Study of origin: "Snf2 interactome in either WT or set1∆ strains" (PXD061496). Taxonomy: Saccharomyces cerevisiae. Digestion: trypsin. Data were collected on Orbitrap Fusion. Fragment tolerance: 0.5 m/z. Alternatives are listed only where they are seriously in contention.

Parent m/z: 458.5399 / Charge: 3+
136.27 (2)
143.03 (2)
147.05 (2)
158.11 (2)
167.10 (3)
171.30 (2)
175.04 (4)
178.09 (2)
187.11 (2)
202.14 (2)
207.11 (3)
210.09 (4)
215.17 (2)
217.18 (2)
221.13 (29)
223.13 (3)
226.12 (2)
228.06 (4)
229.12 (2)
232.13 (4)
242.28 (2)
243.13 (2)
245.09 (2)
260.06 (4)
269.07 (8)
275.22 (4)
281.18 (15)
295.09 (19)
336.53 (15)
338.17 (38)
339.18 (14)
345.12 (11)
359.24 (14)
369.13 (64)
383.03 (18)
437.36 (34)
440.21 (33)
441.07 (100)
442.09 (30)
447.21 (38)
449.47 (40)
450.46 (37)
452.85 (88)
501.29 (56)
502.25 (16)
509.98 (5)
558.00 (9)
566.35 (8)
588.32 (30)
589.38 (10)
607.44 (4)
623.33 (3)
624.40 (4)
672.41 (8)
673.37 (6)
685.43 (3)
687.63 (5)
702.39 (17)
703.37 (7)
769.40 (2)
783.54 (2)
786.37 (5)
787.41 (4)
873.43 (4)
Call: C(+57.02)VHFQNSYYR
Confidence: very strong
Modifications: carbamidomethylation on C1
Explained intensity: 45%
Cleavages seen: 6 of 9
Species: Saccharomyces cerevisiae
Peak annotations: a2 232.13, b2 260.06, b5++ 336.53, y2 338.17, a3 369.13, b7++ 437.36, precursor-H2O+++ 452.85, y3 501.29, y3 isotope 502.25, y8++ 558.00, y4 588.32, y4 isotope 589.38, y9++ 607.44, b5 672.41, y5 702.39, y5 isotope 703.37, b6 786.37, b7 873.43